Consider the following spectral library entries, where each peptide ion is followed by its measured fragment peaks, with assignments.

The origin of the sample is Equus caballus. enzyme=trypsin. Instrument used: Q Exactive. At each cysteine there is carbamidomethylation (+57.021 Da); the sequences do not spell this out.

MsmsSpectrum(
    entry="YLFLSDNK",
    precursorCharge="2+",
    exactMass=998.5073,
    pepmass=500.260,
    data=[(836.447,7,"y7"),(723.365,35,"y6"),(576.297,14,"y5"),(558.286,1,"y5-18"),(463.214,24,"y4"),(446.186,2,"y4-17"),(445.203,2,"y4-18"),(428.177,1),(424.221,2,"b3"),(410.165,2),(376.182,4,"y3"),(323.134,1),(318.092,1),(277.154,16,"b2"),(261.155,23,"y2"),(249.159,67,"a2"),(244.128,5,"y2-17"),(243.145,2,"y2-18"),(233.164,12),(226.118,4),(209.092,1),(204.138,1),(147.113,4,"y1"),(136.075,100,"imm. Y"),(130.086,2,"y1-17"),(129.102,12,"y1-18"),(120.081,15,"imm. F"),(119.049,3)]
)
Confidence in the match: 0.99

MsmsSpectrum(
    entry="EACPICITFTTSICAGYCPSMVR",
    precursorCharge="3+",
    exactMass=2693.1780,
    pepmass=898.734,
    data=[(1502.659,7),(1400.607,10,"y12"),(1313.576,13,"y11"),(1200.493,90,"y10"),(1092.485,8,"b9"),(1040.462,60,"y9"),(1008.505,9),(985.479,12),(969.425,100,"y8"),(945.414,9,"b8"),(927.403,7,"b8-18"),(912.397,31,"y7"),(911.944,17),(911.443,13),(844.366,18,"b7"),(829.913,8),(773.371,10),(749.341,57,"y6"),(731.282,7,"b6"),(673.296,9),(607.387,8),(597.770,7),(589.311,83,"y5"),(585.305,7,"int PICIT"),(571.252,12,"b5"),(567.296,9),(553.241,14,"b5-18"),(551.328,10),(538.241,7),(525.247,8),(495.263,7),(484.257,10,"int PICI"),(464.205,8),(424.163,6),(375.172,12,"y6^2"),(371.173,25,"int CPI"),(361.116,43,"b3"),(343.106,44,"b3-18"),(334.154,14),(315.111,9),(313.186,14),(306.159,20),(297.278,42),(289.133,12),(289.096,16,"int CAG"),(278.152,6),(274.186,13,"y2"),(274.121,7,"int IC"),(254.113,9),(249.122,7,"int TF"),(232.074,15,"int AC"),(211.144,8,"int PI"),(204.079,11,"int AC-28"),(200.102,24),(184.073,8),(183.149,29,"int PI-28"),(183.076,11,"b2-18"),(175.118,24,"y1"),(173.128,7),(159.091,13),(136.075,24,"imm. Y"),(133.043,87,"imm. C(cam)"),(130.065,7),(120.081,25,"imm. F")]
)
Confidence in the match: 0.99

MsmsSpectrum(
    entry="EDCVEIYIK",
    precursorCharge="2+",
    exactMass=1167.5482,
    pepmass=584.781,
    data=[(1039.504,3,"y8"),(926.210,3),(924.483,22,"y7"),(764.453,39,"y6"),(665.385,100,"y5"),(665.297,3),(654.151,2),(647.374,15,"y5-18"),(615.206,10,"b5-18"),(536.343,30,"y4"),(505.264,9,"int VEIY"),(502.231,8,"int CVEI"),(486.164,20,"b4-18"),(477.270,7),(462.745,10,"y7^2"),(458.169,10),(453.740,3,"y7-18^2"),(440.159,4),(423.259,62,"y3"),(413.265,13),(406.196,32,"int EIY"),(405.105,15,"b3"),(395.155,23),(389.147,18,"int CVE"),(388.185,8,"int EIY-18"),(387.095,97,"b3-18"),(377.143,3),(367.160,15),(359.100,21),(349.149,16),(342.201,16,"int VEI"),(342.074,4),(314.097,3),(296.086,4),(277.153,21,"int IY"),(276.064,10,"int DC"),(260.196,48,"y2"),(260.106,10,"int CV"),(249.159,19,"int IY-28"),(245.076,14,"b2"),(244.092,24),(243.133,17,"int EI"),(242.186,7,"y2-18"),(232.111,27,"int CV-28"),(229.117,14,"int VE"),(227.066,36,"b2-18"),(226.081,4),(217.081,16,"a2"),(215.138,9,"int EI-28"),(215.084,8),(199.071,25),(181.060,17),(179.048,10),(155.081,8),(147.112,75,"y1"),(141.102,4),(139.050,3),(136.075,24,"imm. Y"),(133.060,6),(133.043,89,"imm. C(cam)"),(130.086,31,"y1-17"),(129.102,24,"y1-18"),(116.016,3),(102.055,16,"a1")]
)
Confidence in the match: 0.99